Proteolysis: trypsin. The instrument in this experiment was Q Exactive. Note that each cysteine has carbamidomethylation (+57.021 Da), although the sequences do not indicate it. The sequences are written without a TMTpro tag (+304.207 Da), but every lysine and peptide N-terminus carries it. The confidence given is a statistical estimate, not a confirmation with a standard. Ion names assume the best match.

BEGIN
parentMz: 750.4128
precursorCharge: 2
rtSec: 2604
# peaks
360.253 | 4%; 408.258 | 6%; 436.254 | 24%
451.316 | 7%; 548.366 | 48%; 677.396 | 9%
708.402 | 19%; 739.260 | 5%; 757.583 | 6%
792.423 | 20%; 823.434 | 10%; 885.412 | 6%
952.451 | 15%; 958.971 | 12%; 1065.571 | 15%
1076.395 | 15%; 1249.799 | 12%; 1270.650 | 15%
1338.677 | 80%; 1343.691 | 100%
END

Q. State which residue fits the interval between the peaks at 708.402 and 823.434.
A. Peak-to-peak difference 115.032; matches aspartate (D), residue mass 115.027.

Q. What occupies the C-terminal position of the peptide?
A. The residue is lysine (K).

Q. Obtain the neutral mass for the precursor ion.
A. Neutral mass = 2 × (m/z − 1.00728) = 1498.811 Da.

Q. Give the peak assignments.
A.
451.316: y1 +K
548.366: y2 +P
708.402: y3 +C
823.434: y4 +D
436.254: b1 +M
677.396: b3 +LQ
792.423: b4 +D
952.451: b5 +C
408.258: a1

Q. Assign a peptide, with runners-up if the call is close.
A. MLQDCPK, very high, 99%

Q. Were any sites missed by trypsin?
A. Missed sites: 0.

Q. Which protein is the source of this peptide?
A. MAP kinase-activated protein kinase 2 (MAPKAPK2, P49137), residues 94 to 100.